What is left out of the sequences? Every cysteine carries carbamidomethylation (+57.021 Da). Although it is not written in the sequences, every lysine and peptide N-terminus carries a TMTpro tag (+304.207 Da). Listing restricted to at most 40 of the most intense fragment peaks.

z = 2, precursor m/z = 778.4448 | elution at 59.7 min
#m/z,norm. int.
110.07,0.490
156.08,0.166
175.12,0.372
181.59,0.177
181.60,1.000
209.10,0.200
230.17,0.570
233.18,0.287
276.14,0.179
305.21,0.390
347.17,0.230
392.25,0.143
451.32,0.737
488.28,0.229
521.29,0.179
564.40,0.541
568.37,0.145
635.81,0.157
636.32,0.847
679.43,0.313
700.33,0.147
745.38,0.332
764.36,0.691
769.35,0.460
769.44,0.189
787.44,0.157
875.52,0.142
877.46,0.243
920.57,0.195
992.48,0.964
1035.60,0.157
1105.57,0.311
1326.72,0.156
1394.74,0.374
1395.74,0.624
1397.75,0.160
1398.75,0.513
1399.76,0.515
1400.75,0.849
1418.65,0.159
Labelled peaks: 305.21 [cleaved tag], 392.25 [b1], 451.32 [y1], 521.29 [b2], 564.40 [y2], 636.32 [b3], 679.43 [y3], 769.44 [precursor-H2O^2+], 877.46 [b5], 920.57 [y5], 992.48 [b6], 1035.60 [y6], 1105.57 [b7]
Plausible peptides:
1. SEDLQDLK | 99%
PTMs: only the fixed ones
Formula: C55[13C]14H116N12[15N]4O23
Mass error: +0.0 ppm
Bonds covered: 6 of 7
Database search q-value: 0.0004
Protein: Transferrin receptor protein 2 (Tfr2, Q9JKX3)
Location: 248-255
Protein's organism: Mus musculus

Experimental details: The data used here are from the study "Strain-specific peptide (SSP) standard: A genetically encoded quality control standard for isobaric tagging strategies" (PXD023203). Sample: Mus musculus. The proteins were cleaved with trypsin. Instrument: Orbitrap Eclipse (fragmentation by HCD).